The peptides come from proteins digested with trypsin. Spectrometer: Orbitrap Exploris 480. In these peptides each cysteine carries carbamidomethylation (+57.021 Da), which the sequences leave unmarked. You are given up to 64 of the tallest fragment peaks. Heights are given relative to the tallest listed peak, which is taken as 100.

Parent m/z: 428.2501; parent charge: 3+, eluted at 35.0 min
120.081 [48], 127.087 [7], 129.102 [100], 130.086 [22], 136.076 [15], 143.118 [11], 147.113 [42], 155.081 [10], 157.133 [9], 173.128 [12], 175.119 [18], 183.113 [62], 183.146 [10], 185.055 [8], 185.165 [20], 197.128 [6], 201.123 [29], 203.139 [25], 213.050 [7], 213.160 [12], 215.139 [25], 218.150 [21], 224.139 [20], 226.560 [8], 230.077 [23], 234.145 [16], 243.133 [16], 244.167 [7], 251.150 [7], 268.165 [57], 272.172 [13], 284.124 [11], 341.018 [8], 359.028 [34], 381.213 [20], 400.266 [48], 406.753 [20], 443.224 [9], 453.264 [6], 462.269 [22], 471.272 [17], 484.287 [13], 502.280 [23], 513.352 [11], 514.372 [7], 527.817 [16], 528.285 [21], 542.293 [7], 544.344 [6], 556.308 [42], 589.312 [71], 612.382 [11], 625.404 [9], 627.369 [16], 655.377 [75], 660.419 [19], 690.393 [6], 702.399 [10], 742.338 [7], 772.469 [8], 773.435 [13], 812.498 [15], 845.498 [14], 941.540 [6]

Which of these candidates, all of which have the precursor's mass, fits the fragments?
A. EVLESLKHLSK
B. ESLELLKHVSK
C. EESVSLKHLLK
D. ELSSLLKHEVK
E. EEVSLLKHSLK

Choose A, EVLESLKHLSK.

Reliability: high
What each peak is: [(129.10, "y1-H2O"), (130.09, "y1-NH3"), (147.11, "y1"), (201.12, "a2"), (234.15, "y2"), (406.75, "y7++"), (462.27, "y8-H2O++"), (471.27, "y8++"), (484.29, "y4"), (527.82, "y9++"), (612.38, "y5"), (812.50, "y7"), (941.54, "y8")]